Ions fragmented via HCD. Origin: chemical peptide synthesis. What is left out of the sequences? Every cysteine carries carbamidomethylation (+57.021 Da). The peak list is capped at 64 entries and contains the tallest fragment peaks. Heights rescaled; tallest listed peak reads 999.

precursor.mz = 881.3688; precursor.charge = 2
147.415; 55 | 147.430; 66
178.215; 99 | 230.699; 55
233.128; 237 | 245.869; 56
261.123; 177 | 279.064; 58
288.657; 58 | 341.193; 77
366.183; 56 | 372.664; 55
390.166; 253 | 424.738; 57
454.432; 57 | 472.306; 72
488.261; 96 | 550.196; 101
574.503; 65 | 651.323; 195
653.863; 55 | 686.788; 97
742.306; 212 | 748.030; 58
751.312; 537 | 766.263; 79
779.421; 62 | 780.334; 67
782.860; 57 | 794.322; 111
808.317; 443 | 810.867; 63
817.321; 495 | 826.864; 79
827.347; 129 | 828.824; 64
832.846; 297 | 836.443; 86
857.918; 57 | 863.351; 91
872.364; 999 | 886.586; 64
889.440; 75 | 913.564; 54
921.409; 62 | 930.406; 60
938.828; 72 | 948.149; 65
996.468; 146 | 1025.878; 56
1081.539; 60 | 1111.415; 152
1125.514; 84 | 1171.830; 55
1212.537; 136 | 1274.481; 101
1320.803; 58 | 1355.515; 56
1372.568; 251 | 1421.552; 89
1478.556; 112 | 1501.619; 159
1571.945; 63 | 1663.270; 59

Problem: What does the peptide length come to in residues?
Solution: The peptide is 14 residues long.

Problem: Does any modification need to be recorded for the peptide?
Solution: No, none.

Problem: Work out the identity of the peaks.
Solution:
872.364: parent-18(2+)
751.312: y12(2+)
808.317: b13(2+)
832.846: y13(2+)
390.166: b3
1372.568: y11
233.128: a2
742.306: y12-18(2+)
651.323: y5
261.123: b2
1501.619: y12
1111.415: b9
996.468: y8
1212.537: y10
1478.556: b12
1274.481: b10
550.196: b4
686.788: y11(2+)
488.261: y4
1421.552: b11
836.443: y7
1125.514: y9
766.263: b6
341.193: y3
779.421: y6

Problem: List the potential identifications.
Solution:
1. PYECSECGKYFGHK: 0.99

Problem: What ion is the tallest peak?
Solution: You are looking at parent-18(2+) at m/z 872.364, which corresponds to the whole peptide after loss of water.

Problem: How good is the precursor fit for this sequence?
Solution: The calculated m/z comes out at 881.3716, for an error of -3.2 ppm.

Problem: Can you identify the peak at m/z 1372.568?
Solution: Assignment for m/z 1372.568: y11, i.e. the last 11 residues (CSECGKYFGHK), charge 1+.

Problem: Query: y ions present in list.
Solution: y3, y4, y5, y6, y7, y8, y9, y10, y11, y12 and y13.